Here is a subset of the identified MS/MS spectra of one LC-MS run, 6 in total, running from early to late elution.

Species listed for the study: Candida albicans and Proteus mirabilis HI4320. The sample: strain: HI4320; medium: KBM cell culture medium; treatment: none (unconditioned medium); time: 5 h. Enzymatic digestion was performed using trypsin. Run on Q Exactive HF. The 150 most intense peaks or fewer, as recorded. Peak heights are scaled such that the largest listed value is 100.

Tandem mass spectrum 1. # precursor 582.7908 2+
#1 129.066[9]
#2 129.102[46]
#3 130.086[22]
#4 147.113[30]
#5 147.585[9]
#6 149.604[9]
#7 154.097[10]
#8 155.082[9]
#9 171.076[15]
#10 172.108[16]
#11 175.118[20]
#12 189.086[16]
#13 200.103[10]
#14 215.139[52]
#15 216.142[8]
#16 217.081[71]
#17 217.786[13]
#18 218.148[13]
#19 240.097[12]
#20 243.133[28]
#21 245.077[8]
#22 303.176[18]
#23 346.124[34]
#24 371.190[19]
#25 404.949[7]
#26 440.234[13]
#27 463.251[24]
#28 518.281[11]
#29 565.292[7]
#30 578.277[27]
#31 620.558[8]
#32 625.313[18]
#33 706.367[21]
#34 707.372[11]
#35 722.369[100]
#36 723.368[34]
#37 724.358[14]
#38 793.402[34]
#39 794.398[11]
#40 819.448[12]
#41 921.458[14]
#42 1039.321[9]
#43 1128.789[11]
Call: TDELKDSASAK (confidence 99%)
Mods: none; Backbone bonds with an ion: 7 of 10; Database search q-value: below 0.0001; Protein's organism: Proteus mirabilis
Annotated peaks: y1 at 147.113 | y2 at 218.148 | y5 at 463.251 | y6 at 578.277 | y7 at 706.367 | y8 at 819.448 | b2 at 217.081 | b3 at 346.124 | y1-H2O at 129.102 | y1-NH3 at 130.086 | a2 at 189.086 | y7 isotope at 707.372

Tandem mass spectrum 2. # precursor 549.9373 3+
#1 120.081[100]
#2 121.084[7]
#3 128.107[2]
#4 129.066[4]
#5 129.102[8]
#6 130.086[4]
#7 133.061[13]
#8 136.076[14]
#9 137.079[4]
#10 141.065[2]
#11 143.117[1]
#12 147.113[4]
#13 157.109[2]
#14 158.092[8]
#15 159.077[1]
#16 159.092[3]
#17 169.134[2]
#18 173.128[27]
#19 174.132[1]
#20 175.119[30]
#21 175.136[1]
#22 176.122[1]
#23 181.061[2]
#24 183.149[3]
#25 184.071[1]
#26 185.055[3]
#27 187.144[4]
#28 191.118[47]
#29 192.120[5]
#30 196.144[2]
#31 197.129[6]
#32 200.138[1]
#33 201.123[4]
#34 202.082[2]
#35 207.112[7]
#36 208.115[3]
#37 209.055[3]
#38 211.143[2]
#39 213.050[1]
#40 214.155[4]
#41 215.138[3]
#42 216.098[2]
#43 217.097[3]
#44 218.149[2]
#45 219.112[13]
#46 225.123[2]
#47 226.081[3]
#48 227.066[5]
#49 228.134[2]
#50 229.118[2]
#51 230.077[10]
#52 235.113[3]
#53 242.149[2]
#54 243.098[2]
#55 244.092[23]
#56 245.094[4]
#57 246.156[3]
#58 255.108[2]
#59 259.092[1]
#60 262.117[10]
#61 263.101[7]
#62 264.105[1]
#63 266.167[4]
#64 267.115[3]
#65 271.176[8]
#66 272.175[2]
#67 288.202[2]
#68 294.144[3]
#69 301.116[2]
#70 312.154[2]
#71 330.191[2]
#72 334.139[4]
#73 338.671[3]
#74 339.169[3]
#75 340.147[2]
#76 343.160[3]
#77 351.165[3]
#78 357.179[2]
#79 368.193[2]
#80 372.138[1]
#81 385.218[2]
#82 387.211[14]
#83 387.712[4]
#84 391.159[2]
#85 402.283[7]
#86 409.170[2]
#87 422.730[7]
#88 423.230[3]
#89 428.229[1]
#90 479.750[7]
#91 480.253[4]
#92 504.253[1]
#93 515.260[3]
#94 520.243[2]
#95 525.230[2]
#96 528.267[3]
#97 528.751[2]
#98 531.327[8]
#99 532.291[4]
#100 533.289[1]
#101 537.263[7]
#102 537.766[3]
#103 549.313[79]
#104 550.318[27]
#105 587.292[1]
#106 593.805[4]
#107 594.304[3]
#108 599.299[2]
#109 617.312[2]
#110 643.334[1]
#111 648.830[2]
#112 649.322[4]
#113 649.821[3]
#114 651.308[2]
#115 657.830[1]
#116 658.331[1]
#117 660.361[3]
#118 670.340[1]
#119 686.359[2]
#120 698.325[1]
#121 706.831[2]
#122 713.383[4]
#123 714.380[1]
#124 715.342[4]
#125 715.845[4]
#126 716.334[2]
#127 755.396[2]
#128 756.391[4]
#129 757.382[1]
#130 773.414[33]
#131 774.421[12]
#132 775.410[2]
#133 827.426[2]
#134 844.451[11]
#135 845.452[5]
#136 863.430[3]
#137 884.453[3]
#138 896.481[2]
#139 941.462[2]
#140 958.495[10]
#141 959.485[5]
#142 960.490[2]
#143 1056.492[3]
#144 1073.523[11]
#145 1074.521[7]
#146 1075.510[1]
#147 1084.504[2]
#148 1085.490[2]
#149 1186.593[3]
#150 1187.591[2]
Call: SIEEIERDTERDR (confidence 85%); or other (confidence 15%)
Mods: none; Backbone bonds with an ion: 4 of 12; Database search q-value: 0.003; Protein's organism: Proteus mirabilis
Annotated peaks: y1 at 175.119 | y5 2+ at 338.671 | b2 at 201.123 | b9 2+ at 537.263 | y1-H2O at 157.109 | y1-NH3 at 158.092 | y5-H2O at 658.331 | y10-NH3 2+ at 651.308 | y11-H2O 2+ at 715.342 | b3-H2O at 312.154 | b9-NH3 at 1056.492 | a2 at 173.128 | a2 isotope at 174.132 | y1 isotope at 176.122 | b9 2+ isotope at 537.766 | y11-H2O 2+ isotope at 715.845

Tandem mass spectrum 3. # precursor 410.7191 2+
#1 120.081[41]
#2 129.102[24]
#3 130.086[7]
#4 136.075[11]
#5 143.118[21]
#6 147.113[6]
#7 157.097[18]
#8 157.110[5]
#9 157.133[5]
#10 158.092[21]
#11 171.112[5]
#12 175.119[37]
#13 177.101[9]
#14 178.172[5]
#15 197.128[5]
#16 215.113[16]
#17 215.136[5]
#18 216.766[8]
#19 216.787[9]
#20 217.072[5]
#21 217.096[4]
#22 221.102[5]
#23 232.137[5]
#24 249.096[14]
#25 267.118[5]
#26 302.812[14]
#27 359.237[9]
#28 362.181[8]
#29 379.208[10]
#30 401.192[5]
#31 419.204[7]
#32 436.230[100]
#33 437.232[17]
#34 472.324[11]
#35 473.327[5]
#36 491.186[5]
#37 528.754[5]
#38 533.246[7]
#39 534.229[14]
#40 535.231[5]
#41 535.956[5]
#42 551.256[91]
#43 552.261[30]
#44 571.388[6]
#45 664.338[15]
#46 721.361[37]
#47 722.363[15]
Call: VGNDFIR (confidence 95%)
Mods: none; Backbone bonds with an ion: 3 of 6; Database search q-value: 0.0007
Annotated peaks: y1 at 175.119 | y5 at 664.338 | y6 at 721.361 | b2 at 157.097 | y1-H2O at 157.110 | y1-NH3 at 158.092 | a2 at 129.102 | imm F at 120.081 | y6 isotope at 722.363

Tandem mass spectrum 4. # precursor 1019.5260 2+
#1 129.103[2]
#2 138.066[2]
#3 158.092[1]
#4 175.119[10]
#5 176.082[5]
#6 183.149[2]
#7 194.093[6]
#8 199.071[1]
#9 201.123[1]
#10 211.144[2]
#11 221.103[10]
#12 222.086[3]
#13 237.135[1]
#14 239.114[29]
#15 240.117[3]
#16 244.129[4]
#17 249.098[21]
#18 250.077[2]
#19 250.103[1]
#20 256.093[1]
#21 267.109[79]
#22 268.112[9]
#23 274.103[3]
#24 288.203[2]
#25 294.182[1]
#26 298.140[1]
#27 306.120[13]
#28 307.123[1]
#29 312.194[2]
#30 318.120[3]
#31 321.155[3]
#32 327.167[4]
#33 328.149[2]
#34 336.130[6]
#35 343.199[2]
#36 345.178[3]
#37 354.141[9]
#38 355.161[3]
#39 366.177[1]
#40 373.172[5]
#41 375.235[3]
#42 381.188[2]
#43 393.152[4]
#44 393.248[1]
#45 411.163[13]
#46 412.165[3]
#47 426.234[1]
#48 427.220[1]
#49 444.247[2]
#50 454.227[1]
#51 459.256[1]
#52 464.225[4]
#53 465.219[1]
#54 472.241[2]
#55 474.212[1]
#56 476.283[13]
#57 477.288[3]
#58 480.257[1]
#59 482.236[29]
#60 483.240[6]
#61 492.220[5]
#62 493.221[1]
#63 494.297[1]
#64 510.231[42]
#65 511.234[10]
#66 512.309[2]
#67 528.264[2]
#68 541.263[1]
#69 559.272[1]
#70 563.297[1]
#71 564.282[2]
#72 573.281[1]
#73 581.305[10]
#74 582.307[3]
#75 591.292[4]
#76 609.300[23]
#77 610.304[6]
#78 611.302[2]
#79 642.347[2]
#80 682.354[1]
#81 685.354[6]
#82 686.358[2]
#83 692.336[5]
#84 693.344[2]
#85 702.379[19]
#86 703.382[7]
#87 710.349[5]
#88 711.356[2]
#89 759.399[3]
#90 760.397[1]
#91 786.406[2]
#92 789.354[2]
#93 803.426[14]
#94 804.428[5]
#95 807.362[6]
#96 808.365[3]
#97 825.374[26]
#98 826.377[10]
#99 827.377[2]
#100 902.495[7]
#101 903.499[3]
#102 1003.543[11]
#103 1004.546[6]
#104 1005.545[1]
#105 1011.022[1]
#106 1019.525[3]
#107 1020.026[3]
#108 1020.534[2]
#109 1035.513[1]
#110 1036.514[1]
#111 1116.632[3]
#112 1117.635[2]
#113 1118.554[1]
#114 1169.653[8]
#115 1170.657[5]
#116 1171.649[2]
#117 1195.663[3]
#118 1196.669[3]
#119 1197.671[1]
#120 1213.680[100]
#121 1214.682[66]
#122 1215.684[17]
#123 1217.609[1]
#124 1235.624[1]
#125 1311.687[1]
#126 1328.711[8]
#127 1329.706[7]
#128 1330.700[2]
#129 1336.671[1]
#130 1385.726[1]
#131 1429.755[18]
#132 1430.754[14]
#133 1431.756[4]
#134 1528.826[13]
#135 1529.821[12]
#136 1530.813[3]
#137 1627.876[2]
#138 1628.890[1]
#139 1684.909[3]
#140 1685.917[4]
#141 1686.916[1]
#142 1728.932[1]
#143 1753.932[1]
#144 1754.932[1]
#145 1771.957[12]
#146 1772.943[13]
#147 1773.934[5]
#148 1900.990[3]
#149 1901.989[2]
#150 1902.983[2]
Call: HESGVVTDPITVTPETSLR (confidence 99%)
Mods: none; Backbone bonds with an ion: 17 of 18; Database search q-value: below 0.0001; Protein's organism: Proteus mirabilis
Annotated peaks: y1 at 175.119 | y2 at 288.203 | y3 at 375.235 | y4 at 476.283 | y6 at 702.379 | y7 at 803.426 | y8 at 902.495 | y9 at 1003.543 | y10 at 1116.632 | y11 at 1213.680 | y12 at 1328.711 | y13 at 1429.755 | y14 at 1528.826 | y16 at 1684.909 | y17 at 1771.957 | y18 at 1900.990 | b2 at 267.109 | b3 at 354.141 | b4 at 411.163 | b5 at 510.231 | b6 at 609.300 | b7 at 710.349 | b8 at 825.374 | b10 at 1035.513 | b12 at 1235.624 | b13 at 1336.671 | y1-NH3 at 158.092 | y4-NH3 at 459.256 | y6-NH3 at 685.354 | y7-NH3 at 786.406 | y11-H2O at 1195.663 | y12-NH3 at 1311.687 | y17-H2O at 1753.932 | y17-NH3 at 1754.932 | b2-H2O at 249.098 | b3-H2O at 336.130 | b4-H2O at 393.152 | b5-H2O at 492.220 | b6-H2O at 591.292 | b7-H2O at 692.336 | b8-H2O at 807.362 | b11-H2O at 1118.554 | b12-H2O at 1217.609 | a2 at 239.114 | a5 at 482.236 | a6 at 581.305 | a7 at 682.354 | precursor-NH3 2+ at 1011.022 | precursor 2+ at 1019.525 | PI-CO internal at 183.149 | VT internal at 201.123 | PI internal at 211.144 | SGV internal at 244.129 | ESG-H2O internal at 256.093 | ESG internal at 274.103 | PIT-H2O internal at 294.182 | PIT internal at 312.194 | TPE internal at 328.149 | SGVV internal at 343.199 | ESGV internal at 373.172 | TDPI internal at 427.220 | PITVT internal at 512.309 | PETSL internal at 528.264 | a2 isotope at 240.117 | b2-H2O isotope at 250.103 | b2 isotope at 268.112 | b4 isotope at 412.165 | y4 isotope at 477.288 | a5 isotope at 483.240 | b5-H2O isotope at 493.221 | b5 isotope at 511.234 | a6 isotope at 582.307 | b6 isotope at 610.304 | b6 2nd isotope at 611.302 | y6-NH3 isotope at 686.358 | b7-H2O isotope at 693.344 | y6 isotope at 703.382 | b7 isotope at 711.356 | y7 isotope at 804.428 | b8-H2O isotope at 808.365 | b8 isotope at 826.377 | b8 2nd isotope at 827.377 | y8 isotope at 903.499 | y9 isotope at 1004.546 | y9 2nd isotope at 1005.545 | precursor 2+ isotope at 1020.026 | precursor 2+ 2nd isotope at 1020.534 | b10 isotope at 1036.514 | y10 isotope at 1117.635 | y11-H2O isotope at 1196.669 | y11-H2O 2nd isotope at 1197.671 | y11 isotope at 1214.682 | y11 2nd isotope at 1215.684 | y12 isotope at 1329.706 | y12 2nd isotope at 1330.700 | y13 isotope at 1430.754 | y13 2nd isotope at 1431.756 | y14 isotope at 1529.821 | y14 2nd isotope at 1530.813 | y16 isotope at 1685.917 | y16 2nd isotope at 1686.916 | y18 isotope at 1901.989 | y18 2nd isotope at 1902.983

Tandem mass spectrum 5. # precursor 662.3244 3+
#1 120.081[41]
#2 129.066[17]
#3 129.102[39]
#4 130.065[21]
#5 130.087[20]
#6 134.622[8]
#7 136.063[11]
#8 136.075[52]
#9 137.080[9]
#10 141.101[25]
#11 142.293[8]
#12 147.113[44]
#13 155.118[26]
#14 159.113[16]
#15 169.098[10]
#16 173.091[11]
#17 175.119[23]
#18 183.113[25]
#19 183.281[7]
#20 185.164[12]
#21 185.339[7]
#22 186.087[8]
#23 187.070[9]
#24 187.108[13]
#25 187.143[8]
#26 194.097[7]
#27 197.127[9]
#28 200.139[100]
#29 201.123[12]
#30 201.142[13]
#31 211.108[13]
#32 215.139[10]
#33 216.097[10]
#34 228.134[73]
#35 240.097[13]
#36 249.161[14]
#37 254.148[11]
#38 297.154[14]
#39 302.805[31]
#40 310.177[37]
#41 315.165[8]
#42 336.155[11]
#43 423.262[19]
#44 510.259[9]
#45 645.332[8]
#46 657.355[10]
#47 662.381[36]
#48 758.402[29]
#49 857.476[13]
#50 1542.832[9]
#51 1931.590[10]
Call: NISVNDGGNQEVTAYIYK (confidence 90%)
Mods: none; Backbone bonds with an ion: 8 of 17; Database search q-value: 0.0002; Protein's organism: Proteus mirabilis
Annotated peaks: y1 at 147.113 | y2 at 310.177 | y3 at 423.262 | y5 at 657.355 | y6 at 758.402 | y7 at 857.476 | b2 at 228.134 | b3 at 315.165 | y1-H2O at 129.102 | y1-NH3 at 130.087 | b2-NH3 at 211.108 | b3-H2O at 297.154 | b5-H2O at 510.259 | a2 at 200.139 | SV-CO internal at 159.113 | SV-H2O internal at 169.098 | TA internal at 173.091 | IS-H2O internal at 183.113 | SV internal at 187.108 | IS internal at 201.123 | TAY internal at 336.155 | imm Y at 136.075 | imm Y isotope at 137.080 | a2 isotope at 201.142

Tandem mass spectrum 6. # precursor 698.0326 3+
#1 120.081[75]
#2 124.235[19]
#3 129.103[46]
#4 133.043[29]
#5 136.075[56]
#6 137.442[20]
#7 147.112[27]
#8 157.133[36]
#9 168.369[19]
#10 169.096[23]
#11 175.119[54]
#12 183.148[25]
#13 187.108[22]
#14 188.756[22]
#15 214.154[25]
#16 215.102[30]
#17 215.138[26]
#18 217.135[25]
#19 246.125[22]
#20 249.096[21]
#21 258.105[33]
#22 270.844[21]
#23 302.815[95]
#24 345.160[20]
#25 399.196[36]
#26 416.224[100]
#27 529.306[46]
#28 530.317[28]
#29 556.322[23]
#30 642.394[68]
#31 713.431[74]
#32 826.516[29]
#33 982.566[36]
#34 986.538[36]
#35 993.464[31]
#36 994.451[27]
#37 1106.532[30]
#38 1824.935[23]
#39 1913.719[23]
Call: EHLGIDQEAIC[Carbamidomethyl]LALLPGSR (confidence 90%)
Mods: carbamidomethylation on C11; Backbone bonds with an ion: 8 of 18; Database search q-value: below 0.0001; Protein's organism: Proteus mirabilis
Annotated peaks: y1 at 175.119 | y4 at 416.224 | y5 at 529.306 | y6 at 642.394 | y7 at 713.431 | y8 at 826.516 | y9 at 986.538 | b9 at 993.464 | y4-NH3 at 399.196 | b2-H2O at 249.096 | AIC[Carbamidomethyl] internal at 345.160 | imm C(cam) at 133.043